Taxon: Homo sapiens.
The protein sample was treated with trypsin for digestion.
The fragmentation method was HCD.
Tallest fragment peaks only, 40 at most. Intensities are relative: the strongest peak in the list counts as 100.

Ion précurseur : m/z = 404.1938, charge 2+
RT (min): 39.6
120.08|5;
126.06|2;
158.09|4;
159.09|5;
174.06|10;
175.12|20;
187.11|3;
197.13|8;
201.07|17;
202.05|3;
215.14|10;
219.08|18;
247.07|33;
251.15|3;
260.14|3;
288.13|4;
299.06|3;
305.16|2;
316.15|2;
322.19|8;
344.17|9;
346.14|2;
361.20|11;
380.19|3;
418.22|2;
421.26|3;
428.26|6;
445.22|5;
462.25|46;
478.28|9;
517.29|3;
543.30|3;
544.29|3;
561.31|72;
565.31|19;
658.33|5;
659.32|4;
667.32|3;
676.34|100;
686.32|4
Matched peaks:
- y(1) +R, 175.12
- y(2) +W, 361.20
- y(3) +T, 462.25
- y(4) +V, 561.31
- y(5) +N(deam), 676.34
- b(2) +MN(deam), 247.07
- b(3) +V, 346.14
- y(1)-NH3, 158.09
- y(2)-NH3, 344.17
- y(3)-NH3, 445.22
- y(4)-H2O, 543.30
- y(4)-NH3, 544.29
- y(5)-H2O, 658.33
- a(2), 219.08
- int(TW-CO), 260.14
- int(TW), 288.13
- int(N(deam)VT), 316.15
- W immonium, 159.09
Best hit: MN(deam)VTWR (0.99)
Modifications: deamidation on N2; Formula: C35H54N10O10S; Calculated monoisotopic mass: 806.3745 Da; Precursor error: -1.8 ppm; Protein match: Brother of CDO (BOC, Q9BWV1); Location: 64-69; Species: Homo sapiens; Measured neutral mass: 806.373 Da